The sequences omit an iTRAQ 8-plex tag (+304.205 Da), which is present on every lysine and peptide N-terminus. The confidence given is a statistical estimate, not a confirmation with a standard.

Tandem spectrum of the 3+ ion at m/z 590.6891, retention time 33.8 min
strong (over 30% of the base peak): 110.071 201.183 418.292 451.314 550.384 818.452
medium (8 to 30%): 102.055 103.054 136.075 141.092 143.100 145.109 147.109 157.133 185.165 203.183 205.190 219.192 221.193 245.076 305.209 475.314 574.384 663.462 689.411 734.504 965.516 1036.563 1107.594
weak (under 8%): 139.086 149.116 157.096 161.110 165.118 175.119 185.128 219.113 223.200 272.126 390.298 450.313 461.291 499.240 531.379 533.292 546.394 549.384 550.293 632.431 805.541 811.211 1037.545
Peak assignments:
102.055: E immonium
157.096: int(GV)
157.133: int(AL-CO)
185.128: int(AL)
219.113: int(FA)
245.076: int(DE)
305.209: cleaved tag
390.298: a1
418.292: b1
451.314: y1
475.314: b2
546.394: a3
550.384: y2
574.384: b3
663.462: y3
689.411: b4
734.504: y4
805.541: y5
818.452: b5
965.516: b6
1036.563: b7
1107.594: b8
Ranking:
#1 IGVDEFAALVK (99%)
Intensity explained: 67%
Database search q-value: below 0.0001
Precursor neutral mass: 1769.045 Da
Stretches of unproven order: none

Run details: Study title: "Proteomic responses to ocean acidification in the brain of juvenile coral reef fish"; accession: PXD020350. Sample origin: Acanthochromis polyacanthus. Experimental condition: material: whole brain; time: juvenile, 5 weeks old; extract: protein, tryptic peptides, SCX fractionated; mixed channels: control and elevated CO2 (short-term, long-term, inter-generational) for sensitive and tolerant parental phenotypes. The digesting enzyme was trypsin. The peptides were measured on Q Exactive HF.